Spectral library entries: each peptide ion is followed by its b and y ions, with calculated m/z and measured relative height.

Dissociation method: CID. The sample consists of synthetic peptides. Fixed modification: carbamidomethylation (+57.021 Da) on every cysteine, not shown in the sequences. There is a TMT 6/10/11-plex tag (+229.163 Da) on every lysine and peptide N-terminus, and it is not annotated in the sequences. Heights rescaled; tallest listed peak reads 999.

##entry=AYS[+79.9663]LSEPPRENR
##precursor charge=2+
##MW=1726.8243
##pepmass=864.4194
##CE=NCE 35
m/z,Intensity,annotation
768.4111,999,y6
831.3851,470,b5
960.4277,340,b6
464.2707,80,b2
897.4537,70,y7
1097.5698,70,y9
777.3636,60,b11^2
1439.6769,60,b10
289.1619,50,y2
984.4857,50,y8
301.2073,40,b1
632.7877,40,y10^2
714.3194,40,y11^2
1553.7198,40,b11
418.2045,30,y3
574.3056,20,y4
631.2690,20,b3
720.3421,20,b10^2
744.3531,20,b4
1264.5681,20,y10
1310.6343,20,b9
549.2885,10,y9^2
671.3583,10,y5
$$$$

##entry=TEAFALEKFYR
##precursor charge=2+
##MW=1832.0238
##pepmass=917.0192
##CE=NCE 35
m/z,Intensity,annotation
842.5086,999,y4
1373.7778,699,y9
991.5298,689,b7
460.2605,569,b2
1155.6724,559,y7
829.9633,539,b10^2
1302.7407,529,y8
678.3660,490,b4
749.4031,450,b5
531.2976,420,b3
687.3926,390,y9^2
862.4872,390,b6
1502.8204,390,y10
1084.6353,380,y6
1658.9194,360,b10
748.4317,320,b9^2
971.5512,320,y5
674.8975,200,b8^2
331.2179,160,b1
1348.7877,140,b8
751.9139,120,y10^2
1495.8561,120,b9
485.2507,110,y3
651.8740,60,y8^2
338.1823,50,y2
486.2792,30,y5^2
578.3398,30,y7^2
542.8213,10,y6^2
$$$$

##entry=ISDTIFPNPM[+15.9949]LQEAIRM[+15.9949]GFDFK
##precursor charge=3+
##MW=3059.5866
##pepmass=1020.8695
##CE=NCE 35
m/z,Intensity,annotation
1269.6321,999,b20^2
523.3442,874,y2
1258.6815,624,y8
545.3132,500,b3
906.5134,375,b6
759.4450,250,b5
972.4997,250,y14^2
989.4964,250,y6
1151.5817,250,y17^2
1359.6771,250,y21^2
1078.0475,125,y16^2
1117.6091,125,b8
$$$$

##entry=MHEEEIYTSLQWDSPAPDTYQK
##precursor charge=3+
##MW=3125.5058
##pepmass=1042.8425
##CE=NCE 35
m/z,Intensity,annotation
980.5250,999,y6
1148.6149,806,y8
946.4403,628,b13^2
989.9564,564,b14^2
888.9269,548,b12^2
1074.0013,532,b16^2
998.4814,467,b6
1235.6470,338,y9
795.8872,306,b11^2
1350.6738,306,y10
768.4453,226,y4
376.2757,193,y1
1161.5448,193,b7
574.8111,145,y8^2
618.3271,145,y9^2
983.4914,145,y15^2
1536.7532,145,y11
499.7444,129,b6^2
581.2760,129,b7^2
1590.7671,129,b11
490.7661,113,y6^2
667.3976,113,y3
885.3974,113,b5
443.2023,97,b5^2
1262.5924,97,b8
1462.7085,97,b10
504.3343,81,y2
631.7999,81,b8^2
832.9095,81,y12^2
883.4723,81,y5
1051.5621,81,y7
1312.0967,81,b20^2
675.3159,64,b9^2
756.3548,64,b4
1122.5277,64,b17^2
1230.5649,64,b19^2
1315.1290,64,y20^2
1349.6245,64,b9
1376.1260,64,b21^2
627.3122,48,b3
731.8579,48,b10^2
932.9676,48,y14^2
1065.0231,48,y16^2
1180.0411,48,b18^2
498.2696,32,b2
526.2847,32,y7^2
1121.5651,32,y17^2
1383.6584,32,y21^2
1664.8118,32,y12
1891.8734,32,b13
1978.9054,32,b14
442.2398,16,y5^2
1186.0864,16,y18^2
1776.8464,16,b12
1777.8959,16,y13
$$$$